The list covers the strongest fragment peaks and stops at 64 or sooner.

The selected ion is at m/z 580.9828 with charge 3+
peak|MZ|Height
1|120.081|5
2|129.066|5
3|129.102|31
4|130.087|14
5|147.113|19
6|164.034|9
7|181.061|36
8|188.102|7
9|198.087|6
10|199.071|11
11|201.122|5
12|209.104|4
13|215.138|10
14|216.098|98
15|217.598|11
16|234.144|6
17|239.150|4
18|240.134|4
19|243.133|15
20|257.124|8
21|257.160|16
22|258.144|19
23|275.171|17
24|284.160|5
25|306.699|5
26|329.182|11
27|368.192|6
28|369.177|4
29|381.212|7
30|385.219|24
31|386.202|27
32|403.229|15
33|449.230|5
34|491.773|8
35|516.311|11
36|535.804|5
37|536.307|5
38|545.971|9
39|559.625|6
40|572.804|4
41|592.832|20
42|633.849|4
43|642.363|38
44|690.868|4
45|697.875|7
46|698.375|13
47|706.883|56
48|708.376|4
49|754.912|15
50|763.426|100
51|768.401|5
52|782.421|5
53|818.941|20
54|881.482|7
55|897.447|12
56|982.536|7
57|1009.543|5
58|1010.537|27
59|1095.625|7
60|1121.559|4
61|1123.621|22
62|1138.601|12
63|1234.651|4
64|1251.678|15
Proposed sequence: SQLEVNGRNNLIQQK
Probability correct: 0.99
Modified residues: none
Precursor mass error: -0.7 ppm
Bond coverage: 9 of 14
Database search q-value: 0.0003
Source protein: Muscleblind-like protein 3 (Mbnl3, Q8R003)
Position in protein: 78-92
Taxon: Mus musculus
Marked peaks: y1-H2O 129.102 | y1-NH3 130.087 | y1 147.113 | a2 188.102 | b2-H2O 198.087 | b2-NH3 199.071 | int(LE-CO) 215.138 | b2 216.098 | int(LE) 243.133 | int(QQ) 257.124 | y2-H2O 257.160 | y2-NH3 258.144 | y2 275.171 | b3 329.182 | y3-H2O 385.219 | y3-NH3 386.202 | y3 403.229 | y4 516.311 | y9(2+) 535.804 | y9(2+)+i 536.307 | y10(2+) 592.832 | y11-NH3(2+) 633.849 | y11(2+) 642.363 | y12-H2O(2+) 697.875 | y12-NH3(2+) 698.375 | y12(2+) 706.883 | y13-NH3(2+) 754.912 | y13(2+) 763.426 | y14-NH3(2+) 818.941

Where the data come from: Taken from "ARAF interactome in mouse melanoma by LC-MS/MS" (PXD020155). The sample is from Mus musculus. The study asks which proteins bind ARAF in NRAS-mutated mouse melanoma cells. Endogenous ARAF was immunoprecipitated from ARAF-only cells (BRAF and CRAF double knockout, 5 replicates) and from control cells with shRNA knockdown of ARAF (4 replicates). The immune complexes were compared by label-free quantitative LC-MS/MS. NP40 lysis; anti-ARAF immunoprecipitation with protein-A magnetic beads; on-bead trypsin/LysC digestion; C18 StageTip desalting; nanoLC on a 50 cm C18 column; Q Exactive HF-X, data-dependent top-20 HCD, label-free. Conditions of this sample: strain: NRAS-mutated mouse melanoma cells; material: cultured melanoma cells; medium: HAM F-12 with 10% fetal bovine serum; extract: anti-ARAF immunoprecipitation, on-bead tryptic digest. Enzyme: trypsin. MS2 spectra: HCD, acquired on Q Exactive HF-X.